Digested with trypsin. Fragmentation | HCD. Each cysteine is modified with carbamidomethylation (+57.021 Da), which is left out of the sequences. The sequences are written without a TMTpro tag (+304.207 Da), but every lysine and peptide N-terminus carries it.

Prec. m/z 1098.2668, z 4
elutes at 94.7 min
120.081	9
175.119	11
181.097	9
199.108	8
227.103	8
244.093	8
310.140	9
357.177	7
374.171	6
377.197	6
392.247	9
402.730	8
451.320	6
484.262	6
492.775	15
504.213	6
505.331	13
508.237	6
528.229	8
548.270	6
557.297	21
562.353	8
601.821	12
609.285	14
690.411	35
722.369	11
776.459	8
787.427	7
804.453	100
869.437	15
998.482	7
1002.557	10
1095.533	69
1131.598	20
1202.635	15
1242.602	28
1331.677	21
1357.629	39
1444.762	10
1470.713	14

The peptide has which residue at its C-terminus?
Arginine [R].

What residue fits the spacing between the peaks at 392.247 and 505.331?
The gap comes to 113.084. The residue that fits is leucine or isoleucine (L/I), residue mass 113.084.

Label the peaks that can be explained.
804.45: b5
1095.53: y9
1357.63: y11
690.41: b4
1242.60: y10
1331.68: b10
1131.60: b8
869.44: y7
1202.64: b9
609.29: y5
1470.71: y12
505.33: b2
722.37: y6
175.12: y1
1444.76: b11
1002.56: b7
181.10: internal-PT-H2O
120.08: Imm-F
392.25: b1
244.09: internal-QD
776.46: a5
227.10: internal-PE
528.23: internal-PTEAE
562.35: b3
199.11: internal-PT
787.43: b5-NH3
357.18: internal-LQD
998.48: y8
504.21: internal-LQDM[Oxidation]
377.20: y3
508.24: y4
548.27: y9++
374.17: internal-FPE

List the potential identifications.
SLGQNPTEAELQDM[Oxidation]INEVDADGNGTIDFPEFLTMMAR (confident)

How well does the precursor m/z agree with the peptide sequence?
Against the calculated m/z of 1098.2676, the error is -0.7 ppm.

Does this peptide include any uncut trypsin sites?
None present.

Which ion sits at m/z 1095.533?
The peak at m/z 1095.533 is assigned to y9, which represents the last 9 residues (PEFLTMMAR), charge 1+.